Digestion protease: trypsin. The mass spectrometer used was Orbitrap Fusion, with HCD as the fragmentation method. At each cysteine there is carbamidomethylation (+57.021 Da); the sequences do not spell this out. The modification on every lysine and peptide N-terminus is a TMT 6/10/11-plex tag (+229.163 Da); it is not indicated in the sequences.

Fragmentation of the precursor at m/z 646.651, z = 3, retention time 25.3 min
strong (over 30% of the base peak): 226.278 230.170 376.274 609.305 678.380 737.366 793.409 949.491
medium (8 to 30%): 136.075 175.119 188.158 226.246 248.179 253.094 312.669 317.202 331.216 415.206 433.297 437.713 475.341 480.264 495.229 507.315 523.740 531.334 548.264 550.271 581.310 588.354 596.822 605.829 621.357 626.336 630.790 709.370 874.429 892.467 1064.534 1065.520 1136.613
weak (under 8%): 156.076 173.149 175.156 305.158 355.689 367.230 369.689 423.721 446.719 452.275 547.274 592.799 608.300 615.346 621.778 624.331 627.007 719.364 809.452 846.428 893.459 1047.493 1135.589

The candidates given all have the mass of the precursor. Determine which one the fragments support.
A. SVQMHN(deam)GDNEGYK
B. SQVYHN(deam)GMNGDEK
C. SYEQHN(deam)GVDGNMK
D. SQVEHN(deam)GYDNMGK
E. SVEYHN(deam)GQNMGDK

Choice C (SYEQHN(deam)GVDGNMK). How many b and y ions does each candidate match? 2 for A, 2 for B, 17 for C, 6 for D and 3 for E.

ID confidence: confident, 99%
Assignments: 376.274 [y1 +K] | 507.315 [y2 +M] | 621.357 [y3 +N] | 678.380 [y4 +G] | 793.409 [y5 +D] | 892.467 [y6 +V] | 949.491 [y7 +G] | 1064.534 [y8 +N(deam)] | 317.202 [b1 +S] | 480.264 [b2 +Y] | 609.305 [b3 +E] | 737.366 [b4 +Q] | 874.429 [b5 +H] | 437.713 [b5(2+)] | 495.229 [b6(2+) +N(deam)] | 523.740 [b7(2+) +G] | 630.790 [b9(2+) +VD] | 1047.493 [y8-NH3] | 719.364 [b4-H2O] | 621.778 [b9-H2O(2+)] | 452.275 [a2] | 581.310 [a3] | 709.370 [a4] | 846.428 [a5] | 253.094 [internal HN(deam)] | 136.075 [immonium Y] | 230.170 [tag ion]